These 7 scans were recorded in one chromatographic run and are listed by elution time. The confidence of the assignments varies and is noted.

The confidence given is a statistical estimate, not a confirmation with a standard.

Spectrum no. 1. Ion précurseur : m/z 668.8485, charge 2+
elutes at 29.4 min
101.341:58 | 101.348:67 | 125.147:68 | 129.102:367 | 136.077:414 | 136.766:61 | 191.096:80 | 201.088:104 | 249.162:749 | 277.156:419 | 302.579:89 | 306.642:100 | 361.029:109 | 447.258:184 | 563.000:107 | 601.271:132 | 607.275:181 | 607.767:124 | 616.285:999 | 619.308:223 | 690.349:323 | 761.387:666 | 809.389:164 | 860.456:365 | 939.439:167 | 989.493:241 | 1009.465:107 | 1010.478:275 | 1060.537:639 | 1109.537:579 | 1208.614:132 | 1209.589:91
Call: YLAEVAAGDDK(cam)K (40%); else YLAEVAAGDD(cam)KK (30%)
Annotated peaks, taking the likeliest candidate: 447.258 y3, 619.308 y5, 690.349 y6, 761.387 y7, 860.456 y8, 989.493 y9, 1060.537 y10, 277.156 b2, 129.102 y1-H2O, 249.162 a2, 201.088 int(AE), 136.077 imm Y

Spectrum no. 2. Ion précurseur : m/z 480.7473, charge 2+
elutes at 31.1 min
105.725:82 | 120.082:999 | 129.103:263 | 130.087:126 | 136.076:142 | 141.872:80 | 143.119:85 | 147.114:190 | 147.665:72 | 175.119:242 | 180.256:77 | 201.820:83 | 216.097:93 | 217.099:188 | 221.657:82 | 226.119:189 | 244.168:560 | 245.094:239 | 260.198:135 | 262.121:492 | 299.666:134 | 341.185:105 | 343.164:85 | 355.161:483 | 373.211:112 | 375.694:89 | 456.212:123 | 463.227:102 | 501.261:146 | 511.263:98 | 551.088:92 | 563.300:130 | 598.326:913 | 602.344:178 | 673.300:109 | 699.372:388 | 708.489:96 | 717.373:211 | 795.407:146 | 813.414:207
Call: FNTPQQ(deam)PK (95%)
Formula: C43H65N11O14 | Precursor error: +9.2 ppm | Intensity explained: 62% | From protein: Obg-like ATPase 1 (OLA1, Q9NTK5) | Species: Homo sapiens
Annotated peaks: 147.114 y1, 244.168 y2, 373.211 y3, 598.326 y5, 299.666 y5^2+, 699.372 y6, 813.414 y7, 262.121 b2, 129.103 y1-H2O, 130.087 y1-NH3, 341.185 y6-H2O^2+, 795.407 y7-H2O, 245.094 b2-NH3, 226.119 int(PQ), 456.212 int(TPQQ(deam)), 120.082 imm F

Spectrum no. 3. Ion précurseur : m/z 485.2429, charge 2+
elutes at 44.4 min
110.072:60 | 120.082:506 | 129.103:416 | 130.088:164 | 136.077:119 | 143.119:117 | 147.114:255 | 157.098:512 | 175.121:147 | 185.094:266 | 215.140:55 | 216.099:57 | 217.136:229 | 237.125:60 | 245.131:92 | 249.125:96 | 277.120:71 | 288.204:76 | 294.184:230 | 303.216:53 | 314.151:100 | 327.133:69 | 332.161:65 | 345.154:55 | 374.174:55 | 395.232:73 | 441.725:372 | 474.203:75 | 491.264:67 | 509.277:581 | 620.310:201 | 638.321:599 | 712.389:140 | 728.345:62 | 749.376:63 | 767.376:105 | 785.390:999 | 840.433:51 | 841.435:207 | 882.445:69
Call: SPFEGGTFK (99%)
Formula: C45H64N10O14 | Precursor error: +11.2 ppm | Intensity explained: 81% | Specificity: one end was not made by the enzyme
Annotated peaks: 147.114 y1, 294.184 y2, 395.232 y3, 509.277 y5, 638.321 y6, 785.390 y7, 882.445 y8, 441.725 y8^2+, 185.094 b2, 332.161 b3, 129.103 y1-H2O, 130.088 y1-NH3, 491.264 y5-H2O, 620.310 y6-H2O, 767.376 y7-H2O, 314.151 b3-H2O, 157.098 a2, 216.099 int(GGT), 217.136 int(PF-CO), 245.131 int(PF), 249.125 int(TF), 277.120 int(FE), 374.174 int(PFE), 120.082 imm F

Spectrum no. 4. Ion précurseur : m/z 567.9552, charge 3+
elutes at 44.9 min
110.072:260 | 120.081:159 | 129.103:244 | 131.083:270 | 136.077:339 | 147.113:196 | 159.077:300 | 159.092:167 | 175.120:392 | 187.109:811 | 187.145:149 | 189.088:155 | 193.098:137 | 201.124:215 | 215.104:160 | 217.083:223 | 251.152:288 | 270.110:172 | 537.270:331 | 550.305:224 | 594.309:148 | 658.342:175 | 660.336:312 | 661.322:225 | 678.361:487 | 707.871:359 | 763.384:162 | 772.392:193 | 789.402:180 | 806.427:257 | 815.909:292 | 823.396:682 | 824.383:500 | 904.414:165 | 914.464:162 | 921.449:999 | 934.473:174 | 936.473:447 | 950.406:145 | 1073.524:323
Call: ASEVQ(deam)LHLYGQHYR (85%)
Formula: C76H112N22O23 | Precursor error: +9.8 ppm | Intensity explained: 49% | From protein: Ectonucleoside triphosphate diphosphohydrolase 2 (ENTPD2, Q9Y5L3) | Species: Homo sapiens
Annotated peaks: 175.120 y1, 660.336 y5, 823.396 y6, 936.473 y7, 1073.524 y8, 537.270 y8^2+, 658.342 y10^2+, 707.871 y11^2+, 772.392 y12^2+, 815.909 y13^2+, 159.077 b2, 763.384 y12-H2O^2+, 270.110 b3-H2O, 131.083 a2, 189.088 int(SE-CO), 217.083 int(SE), 251.152 int(LH), 110.072 imm H, 136.077 imm Y

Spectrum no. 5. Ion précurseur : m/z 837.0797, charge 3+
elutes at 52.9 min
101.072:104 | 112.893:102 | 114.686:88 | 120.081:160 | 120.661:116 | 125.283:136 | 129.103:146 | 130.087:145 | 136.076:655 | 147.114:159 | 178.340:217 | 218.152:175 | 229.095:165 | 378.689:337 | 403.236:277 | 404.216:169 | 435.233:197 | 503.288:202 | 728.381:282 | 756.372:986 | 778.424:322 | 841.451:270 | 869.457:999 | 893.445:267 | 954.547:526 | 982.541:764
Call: TSRPENAIIYNNNEDFQVGQ(deam)AK (85%)
Formula: C107H165N31O39 | Precursor error: +11.6 ppm | Intensity explained: 85% | From protein: Transketolase (TKT, P29401) | Species: Homo sapiens
Annotated peaks: 147.114 y1, 218.152 y2, 404.216 y4, 503.288 y5, 778.424 y7, 893.445 y8, 756.372 b7, 378.689 b7^2+, 869.457 b8, 435.233 b8^2+, 982.541 b9, 129.103 y1-H2O, 130.087 y1-NH3, 728.381 a7, 954.547 a9, 229.095 int(NN), 101.072 imm Q, 120.081 imm F, 136.076 imm Y

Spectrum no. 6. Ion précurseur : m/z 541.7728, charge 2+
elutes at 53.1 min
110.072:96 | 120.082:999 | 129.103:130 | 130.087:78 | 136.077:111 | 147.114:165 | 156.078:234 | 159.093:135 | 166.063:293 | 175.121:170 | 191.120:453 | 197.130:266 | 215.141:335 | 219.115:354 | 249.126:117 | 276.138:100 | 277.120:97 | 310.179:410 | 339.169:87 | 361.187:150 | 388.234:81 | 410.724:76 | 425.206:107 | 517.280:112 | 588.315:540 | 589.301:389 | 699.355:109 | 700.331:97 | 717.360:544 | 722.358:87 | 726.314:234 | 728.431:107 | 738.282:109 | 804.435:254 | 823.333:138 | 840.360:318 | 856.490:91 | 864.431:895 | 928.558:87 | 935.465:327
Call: FAFQ(deam)AEVNR (95%)
Formula: C49H71N13O15 | Precursor error: +10.9 ppm | Intensity explained: 52% | From protein: Endoplasmin (HSP90B1, P14625) | Species: Homo sapiens
Annotated peaks: 175.121 y1, 388.234 y3, 517.280 y4, 588.315 y5, 717.360 y6, 864.431 y7, 935.465 y8, 219.115 b2, 699.355 y6-H2O, 700.331 y6-NH3, 191.120 a2, 249.126 int(FQ(deam)-CO), 277.120 int(FQ(deam)), 120.082 imm F

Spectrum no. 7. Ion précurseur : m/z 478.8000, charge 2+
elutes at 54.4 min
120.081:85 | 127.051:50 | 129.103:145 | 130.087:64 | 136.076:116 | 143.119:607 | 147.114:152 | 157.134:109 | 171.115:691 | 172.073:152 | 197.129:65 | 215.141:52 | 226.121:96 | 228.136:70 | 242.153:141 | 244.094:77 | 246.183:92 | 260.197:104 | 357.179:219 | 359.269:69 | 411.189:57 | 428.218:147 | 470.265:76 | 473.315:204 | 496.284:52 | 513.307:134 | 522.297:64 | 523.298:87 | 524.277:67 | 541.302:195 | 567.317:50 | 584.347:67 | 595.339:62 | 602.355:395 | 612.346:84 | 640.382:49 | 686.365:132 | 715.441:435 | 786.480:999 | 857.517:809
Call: VAALQ(deam)NLVK (90%)
Formula: C43H77N11O13 | Precursor error: +15.9 ppm | Intensity explained: 74% | From protein: Importin subunit beta-1 (KPNB1, Q14974) | Species: Homo sapiens
Annotated peaks: 147.114 y1, 246.183 y2, 359.269 y3, 473.315 y4, 602.355 y5, 715.441 y6, 786.480 y7, 857.517 y8, 171.115 b2, 242.153 b3, 129.103 y1-H2O, 130.087 y1-NH3, 143.119 a2, 228.136 int(NL), 244.094 int(Q(deam)N), 357.179 int(LQ(deam)N), 428.218 int(ALQ(deam)N), 470.265 int(LQ(deam)NL)

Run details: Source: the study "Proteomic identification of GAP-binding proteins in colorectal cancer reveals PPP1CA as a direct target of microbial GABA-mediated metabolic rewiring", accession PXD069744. Biological source: Homo sapiens. The digestion used trypsin. Run on Orbitrap Fusion Lumos, fragmented with HCD.